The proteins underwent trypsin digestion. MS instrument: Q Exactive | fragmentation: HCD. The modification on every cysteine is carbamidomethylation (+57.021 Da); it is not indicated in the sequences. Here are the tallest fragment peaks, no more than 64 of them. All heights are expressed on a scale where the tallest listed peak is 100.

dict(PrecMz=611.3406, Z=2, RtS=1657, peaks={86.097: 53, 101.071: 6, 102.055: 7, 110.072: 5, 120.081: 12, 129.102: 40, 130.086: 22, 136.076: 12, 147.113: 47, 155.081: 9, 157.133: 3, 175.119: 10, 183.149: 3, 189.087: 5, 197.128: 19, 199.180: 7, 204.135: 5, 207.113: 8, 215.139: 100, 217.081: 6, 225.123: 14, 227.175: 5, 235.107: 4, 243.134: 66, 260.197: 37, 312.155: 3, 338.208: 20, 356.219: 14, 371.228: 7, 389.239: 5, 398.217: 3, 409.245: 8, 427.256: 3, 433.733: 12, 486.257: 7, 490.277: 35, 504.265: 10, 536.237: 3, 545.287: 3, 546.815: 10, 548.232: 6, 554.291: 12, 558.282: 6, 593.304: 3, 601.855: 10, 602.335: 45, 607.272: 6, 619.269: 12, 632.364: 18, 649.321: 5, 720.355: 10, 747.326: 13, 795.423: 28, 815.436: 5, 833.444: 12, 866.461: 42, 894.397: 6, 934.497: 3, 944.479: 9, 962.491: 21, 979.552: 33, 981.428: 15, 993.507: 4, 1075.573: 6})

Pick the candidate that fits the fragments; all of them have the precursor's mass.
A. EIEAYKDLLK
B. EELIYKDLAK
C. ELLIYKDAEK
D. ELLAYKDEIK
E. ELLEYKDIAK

Best fit: D
Matches among the b and y ions: 8 for A, 3 for B, 10 for C, 18 for D and 9 for E.

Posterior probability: 99%
What each peak is:
147.113  y1
260.197  y2
389.239  y3
504.265  y4
632.364  y5
795.423  y6
398.217  y6(2+)
866.461  y7
433.733  y7(2+)
979.552  y8
490.277  y8(2+)
546.815  y9(2+)
243.134  b2
356.219  b3
427.256  b4
833.444  b7
962.491  b8
1075.573  b9
129.102  y1-18
130.086  y1-17
371.228  y3-18
486.257  y4-18
225.123  b2-18
338.208  b3-18
409.245  b4-18
815.436  b7-18
944.479  b8-18
102.055  a1
215.139  a2
602.335  precursor-18(2+)
199.180  LL-28 internal
207.113  AY-28 internal
227.175  LL internal
235.107  AY internal
536.237  YKDE internal
86.097  immonium L/I
136.076  immonium Y